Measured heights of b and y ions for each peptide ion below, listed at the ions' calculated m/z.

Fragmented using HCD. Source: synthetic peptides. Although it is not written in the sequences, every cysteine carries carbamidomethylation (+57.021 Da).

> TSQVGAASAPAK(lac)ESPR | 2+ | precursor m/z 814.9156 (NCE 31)
    175.119:100 (y1)
    189.087:2 (b2)
    317.146:18 (b3)
    359.204:8 (y3)
    416.214:10 (b4)
    488.246:3 (y4)
    543.283:1 (y10^2+)
    544.273:4 (b6)
    571.296:1 (b12^2+)
    615.310:1 (b7)
    688.362:3 (y5)
    702.342:2 (b8)
    856.452:44 (y7)
    870.432:5 (b10)
    927.489:18 (y8)
    941.469:2 (b11)
    1014.521:42 (y9)
    1085.559:28 (y10)
    1156.596:11 (y11)
    1213.617:43 (y12)
    1312.686:12 (y13)

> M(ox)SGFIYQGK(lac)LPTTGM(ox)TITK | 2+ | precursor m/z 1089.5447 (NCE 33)
    147.113:25 (y1)
    235.075:84 (b2)
    292.096:49 (b3)
    439.165:97 (b4)
    552.249:25 (b5)
    666.349:21 (y6)
    785.385:20 (b14^2+)
    965.497:100 (y9)
    1078.581:44 (y10)
    1335.719:30 (y12)

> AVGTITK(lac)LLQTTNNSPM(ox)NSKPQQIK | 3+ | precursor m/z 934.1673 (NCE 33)
    147.113:22 (y1)
    171.113:36 (b2)
    228.134:11 (b3)
    260.197:9 (y2)
    329.182:37 (b4)
    388.255:11 (y3)
    543.314:8 (b6)
    593.816:18 (y10^2+)
    613.367:100 (y5)
    741.462:14 (y6)
    743.430:10 (b7)
    801.899:10 (y14^2+)
    828.494:13 (y7)
    916.452:11 (y16^2+)
    942.537:10 (y8)
    972.994:20 (y17^2+)
    1029.536:12 (y18^2+)
    1186.625:41 (y10)
    1273.657:10 (y11)

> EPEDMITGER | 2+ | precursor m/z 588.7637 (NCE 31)
    175.119:44 (y1)
    227.103:10 (b2)
    304.162:7 (y2)
    353.681:2 (y6^2+)
    356.145:4 (b3)
    361.183:35 (y3)
    462.231:100 (y4)
    524.242:7 (y9^2+)
    575.315:72 (y5)
    602.213:1 (b5)
    706.355:33 (y6)
    821.382:28 (y7)
    950.425:15 (y8)
    1047.478:3 (y9)

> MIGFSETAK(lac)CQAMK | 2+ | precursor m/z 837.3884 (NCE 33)
    147.113:48 (y1)
    245.132:62 (b2)
    278.153:26 (y2)
    302.153:100 (b3)
    1429.645:23 (y12)

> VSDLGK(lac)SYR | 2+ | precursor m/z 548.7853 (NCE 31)
    175.119:19 (y1)
    187.108:33 (b2)
    302.135:41 (b3)
    313.169:2 (y4^2+)
    338.182:6 (y2)
    341.680:1 (y5^2+)
    380.198:1 (b7^2+)
    398.222:7 (y6^2+)
    415.219:2 (b4)
    425.214:26 (y3)
    455.735:1 (y7^2+)
    499.251:5 (y8^2+)
    625.330:16 (y4)
    672.356:4 (b6)
    682.352:100 (y5)
    759.388:1 (b7)
    795.436:43 (y6)
    910.463:76 (y7)
    997.495:65 (y8)

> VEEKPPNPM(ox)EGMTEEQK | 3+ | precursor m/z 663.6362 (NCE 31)
    147.113:33 (y1)
    229.118:100 (b2)
    275.171:28 (y2)
    358.161:9 (b3)
    397.706:8 (b7^2+)
    404.214:9 (y3)
    476.208:16 (y8^2+)
    519.750:5 (b9^2+)
    533.257:19 (y4)
    549.726:2 (y9^2+)
    584.271:6 (b10^2+)
    598.252:70 (y10^2+)
    678.302:12 (b12^2+)
    752.326:81 (y13^2+)
    765.345:5 (y6)
    794.404:55 (b7)
    816.374:2 (y14^2+)
    822.366:27 (y7)
    880.895:44 (y15^2+)
    891.457:5 (b8)
    945.416:27 (y16^2+)
    951.409:16 (y8)
    1038.492:4 (b9)
    1098.444:12 (y9)
    1195.497:7 (y10)
    1406.593:4 (y12)
    1503.645:4 (y13)